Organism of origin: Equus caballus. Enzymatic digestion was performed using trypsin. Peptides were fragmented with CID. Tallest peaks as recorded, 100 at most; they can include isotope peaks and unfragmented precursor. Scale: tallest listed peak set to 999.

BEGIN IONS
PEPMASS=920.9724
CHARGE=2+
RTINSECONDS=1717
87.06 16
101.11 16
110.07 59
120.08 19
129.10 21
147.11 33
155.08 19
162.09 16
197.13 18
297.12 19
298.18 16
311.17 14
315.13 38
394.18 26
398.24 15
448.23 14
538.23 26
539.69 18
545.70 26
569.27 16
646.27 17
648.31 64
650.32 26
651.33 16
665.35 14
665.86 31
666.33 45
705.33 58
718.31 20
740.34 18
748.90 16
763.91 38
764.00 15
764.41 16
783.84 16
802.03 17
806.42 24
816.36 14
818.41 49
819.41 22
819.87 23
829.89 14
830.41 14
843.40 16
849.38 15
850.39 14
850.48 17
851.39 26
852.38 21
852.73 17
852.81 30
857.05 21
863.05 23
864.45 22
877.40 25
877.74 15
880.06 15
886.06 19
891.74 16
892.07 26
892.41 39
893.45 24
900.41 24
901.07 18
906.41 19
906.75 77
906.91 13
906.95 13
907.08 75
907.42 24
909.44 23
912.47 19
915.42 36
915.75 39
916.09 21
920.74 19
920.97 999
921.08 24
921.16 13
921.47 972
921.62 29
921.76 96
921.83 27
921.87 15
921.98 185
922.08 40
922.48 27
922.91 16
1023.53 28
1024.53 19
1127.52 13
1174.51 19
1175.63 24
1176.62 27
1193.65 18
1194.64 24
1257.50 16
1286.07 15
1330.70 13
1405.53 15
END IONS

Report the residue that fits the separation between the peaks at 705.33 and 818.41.
Difference 113.08, in line with leucine or isoleucine (L/I) (residue mass 113.08).

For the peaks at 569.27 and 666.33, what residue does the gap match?
Measured gap 97.06 versus residue mass 97.05: a match to proline (P).

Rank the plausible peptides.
{"(+42.01)-ASNPVHGLPFLPGMSFK": "99%"}

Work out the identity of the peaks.
imm(N) (87.06), imm(K) (101.11), imm(H) (110.07), imm(F) (120.08), y1-18 (129.10), y1 (147.11), b3-18 (297.12), internal NPV (311.17), b3 (315.13), b4-18 (394.18), internal NPVH (448.23), y5 (569.27), b6 (648.31), b13^2+ (665.35), y12^2+ (665.86), y6 (666.33), b7 (705.33), y14^2+ (763.91), y14^2+ 13C (764.41), b8 (818.41), b8 13C (819.41), y16^2+ (864.45), parent-17^2+ (912.47), parent^2+ (920.97), parent^2+ 13C (921.47), y9 (1023.53), y9 13C (1024.53), b11 (1175.63), y11-17 (1176.62), y11 (1193.65), y12 (1330.70)